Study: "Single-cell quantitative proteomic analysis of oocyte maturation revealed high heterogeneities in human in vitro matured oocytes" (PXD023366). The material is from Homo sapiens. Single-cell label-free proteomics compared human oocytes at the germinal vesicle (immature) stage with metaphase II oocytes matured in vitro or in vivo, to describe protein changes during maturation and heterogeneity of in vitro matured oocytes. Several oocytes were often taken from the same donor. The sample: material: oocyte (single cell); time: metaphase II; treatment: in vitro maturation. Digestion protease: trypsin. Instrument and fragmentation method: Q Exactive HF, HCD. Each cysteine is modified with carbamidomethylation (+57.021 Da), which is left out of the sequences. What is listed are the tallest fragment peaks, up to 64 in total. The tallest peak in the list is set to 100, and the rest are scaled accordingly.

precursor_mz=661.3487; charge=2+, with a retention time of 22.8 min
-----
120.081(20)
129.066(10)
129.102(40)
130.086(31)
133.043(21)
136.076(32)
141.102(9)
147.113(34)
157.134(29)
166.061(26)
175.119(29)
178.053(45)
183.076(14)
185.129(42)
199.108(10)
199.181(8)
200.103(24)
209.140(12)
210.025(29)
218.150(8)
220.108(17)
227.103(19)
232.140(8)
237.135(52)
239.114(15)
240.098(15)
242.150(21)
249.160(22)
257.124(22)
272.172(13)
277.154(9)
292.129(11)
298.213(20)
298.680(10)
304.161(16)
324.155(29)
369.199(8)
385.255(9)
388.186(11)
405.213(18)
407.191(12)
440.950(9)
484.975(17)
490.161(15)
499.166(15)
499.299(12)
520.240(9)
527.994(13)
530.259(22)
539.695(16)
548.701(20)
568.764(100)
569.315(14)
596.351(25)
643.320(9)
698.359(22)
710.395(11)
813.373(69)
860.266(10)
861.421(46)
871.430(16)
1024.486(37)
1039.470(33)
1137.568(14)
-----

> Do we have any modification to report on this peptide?
No, there is none to report.

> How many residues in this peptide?
A total of 11 residues.

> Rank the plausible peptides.
* ALLYYESIHGR 99%

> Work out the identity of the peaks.
- Y immonium, 136.076
- a_2, 157.134
- y_1, 175.119
- b_2, 185.129
- y_2, 232.140
- b_3, 298.213
- y_3, 369.199
- y_5, 569.315
- y_6, 698.359
- y_7, 861.421
- y_8, 1024.486
- y_9, 1137.568

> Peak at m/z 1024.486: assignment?
You are looking at y_8 at m/z 1024.486, which corresponds to the last 8 residues (YYESIHGR), charge 1+.

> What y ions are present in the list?
y1, y2, y3, y5, y6, y7, y8 and y9.

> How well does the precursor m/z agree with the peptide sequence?
Against the calculated m/z of 661.3486, the error is +0.2 ppm.